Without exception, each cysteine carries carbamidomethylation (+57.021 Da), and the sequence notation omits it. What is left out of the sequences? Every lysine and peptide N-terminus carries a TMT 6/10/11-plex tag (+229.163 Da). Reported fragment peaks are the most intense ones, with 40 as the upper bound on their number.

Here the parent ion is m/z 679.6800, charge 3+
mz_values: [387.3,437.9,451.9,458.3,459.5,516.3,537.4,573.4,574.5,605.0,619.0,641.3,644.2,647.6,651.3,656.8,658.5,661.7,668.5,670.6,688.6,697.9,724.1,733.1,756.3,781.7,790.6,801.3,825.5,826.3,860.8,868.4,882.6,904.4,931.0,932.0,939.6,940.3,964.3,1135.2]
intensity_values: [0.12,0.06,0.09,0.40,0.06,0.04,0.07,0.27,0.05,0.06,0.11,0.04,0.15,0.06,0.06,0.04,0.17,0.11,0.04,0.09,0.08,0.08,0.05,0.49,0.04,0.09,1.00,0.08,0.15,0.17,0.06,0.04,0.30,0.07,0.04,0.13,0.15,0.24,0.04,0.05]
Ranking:
- SAGGRDEGNYLDDALVR [99%]
Theoretical neutral mass: 2036.0126 Da | Precursor mass error: +2.7 ppm | Matched intensity: 72% | Cleavages seen: 12 of 16 | Protein: Annexin A4 (ANXA4, P09525) | Position in protein: 156-172 | Protein's organism: Homo sapiens | Observed mass: 2036.018 Da | Peptide ends: one end was not made by the enzyme
Identified fragments: y3 at 387.3, y4 at 458.3, y5 at 573.4, y6 at 688.6, y7 at 801.3, y15 2+ at 825.5, y16 2+ at 860.8, b5 at 658.5, b7 2+ at 451.9, b9 2+ at 537.4, b10 2+ at 619.0, b12 2+ at 733.1, b13 2+ at 790.6, b14 2+ at 826.3, b15 2+ at 882.6, b16 2+ at 932.0, b5-NH3 at 641.3, b13-H2O 2+ at 781.7, y4 isotope at 459.5, y5 isotope at 574.5

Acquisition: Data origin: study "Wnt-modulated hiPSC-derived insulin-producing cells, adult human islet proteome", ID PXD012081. Sample source (organism): Homo sapiens. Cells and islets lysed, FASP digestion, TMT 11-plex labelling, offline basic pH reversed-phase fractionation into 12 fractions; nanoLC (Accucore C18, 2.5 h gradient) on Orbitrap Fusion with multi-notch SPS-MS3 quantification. Sample details: run type: fraction series; material: hiPSC-derived pancreatic endocrine cells and adult pancreatic islets (mixed in TMT pool); extract: basic pH reversed-phase peptide fraction. Digestion protease: trypsin. Setup: Orbitrap Fusion, CID. Fragment tolerance: 0.5 m/z.